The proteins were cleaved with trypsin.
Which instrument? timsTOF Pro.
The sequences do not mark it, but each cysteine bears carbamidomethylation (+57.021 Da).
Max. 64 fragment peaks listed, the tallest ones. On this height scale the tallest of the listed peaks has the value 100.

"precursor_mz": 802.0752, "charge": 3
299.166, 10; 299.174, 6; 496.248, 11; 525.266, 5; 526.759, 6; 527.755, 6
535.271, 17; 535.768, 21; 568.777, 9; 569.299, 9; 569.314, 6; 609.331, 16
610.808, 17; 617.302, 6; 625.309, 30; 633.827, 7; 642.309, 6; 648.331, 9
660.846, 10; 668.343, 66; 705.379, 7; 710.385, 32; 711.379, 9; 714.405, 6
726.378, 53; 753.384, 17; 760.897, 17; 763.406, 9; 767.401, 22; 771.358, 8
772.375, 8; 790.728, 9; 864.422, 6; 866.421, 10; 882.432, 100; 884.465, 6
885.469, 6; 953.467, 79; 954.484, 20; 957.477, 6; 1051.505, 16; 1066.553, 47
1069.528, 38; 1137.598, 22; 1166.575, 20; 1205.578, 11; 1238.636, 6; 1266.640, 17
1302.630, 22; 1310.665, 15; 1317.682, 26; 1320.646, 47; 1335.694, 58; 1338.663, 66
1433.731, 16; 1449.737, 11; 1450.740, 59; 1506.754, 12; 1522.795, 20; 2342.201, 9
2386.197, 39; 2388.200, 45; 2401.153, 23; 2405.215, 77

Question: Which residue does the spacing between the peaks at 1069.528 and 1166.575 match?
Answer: The peaks are 97.047 apart, matching proline (P) with residue mass 97.053.

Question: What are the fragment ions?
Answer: 496.248 (y4), 609.331 (y5), 710.385 (y6), 767.401 (y7), 882.432 (y8), 953.467 (y9), 1066.553 (y10), 1137.598 (y11), 569.299 (y11++), 1238.636 (y12), 1335.694 (y13), 668.343 (y13++), 1449.737 (y14), 760.897 (y15++), 771.358 (b7), 1069.528 (b10), 535.271 (b10++), 1166.575 (b11), 1338.663 (b13), 726.378 (b14++), 1522.795 (b15), 864.422 (y8-H2O), 525.266 (y10-NH3++), 610.808 (y12-H2O++), 1317.682 (y13-H2O), 1051.505 (b10-H2O), 526.759 (b10-NH3++), 625.309 (b12-H2O++), 1320.646 (b13-H2O), 1433.731 (b14-H2O), 753.384 (b15-NH3++), 1310.665 (a13), 299.174 (int. LAN), 535.768 (b10++ M+1)

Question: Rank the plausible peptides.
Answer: QGKEDNVLANPTALADGTLSAYR
Assignment confidence: firm

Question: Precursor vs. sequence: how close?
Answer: With a calculated m/z of 802.0749, the error comes to +0.3 ppm.

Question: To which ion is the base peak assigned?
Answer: m/z 882.432 = y8; the last 8 residues (DGTLSAYR), charge 1+.

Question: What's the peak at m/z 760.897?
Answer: You are looking at y15++ at m/z 760.897, which corresponds to the last 15 residues (ANPTALADGTLSAYR), charge 2+.

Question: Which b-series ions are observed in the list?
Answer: b7, b10, b11, b13, b14 and b15.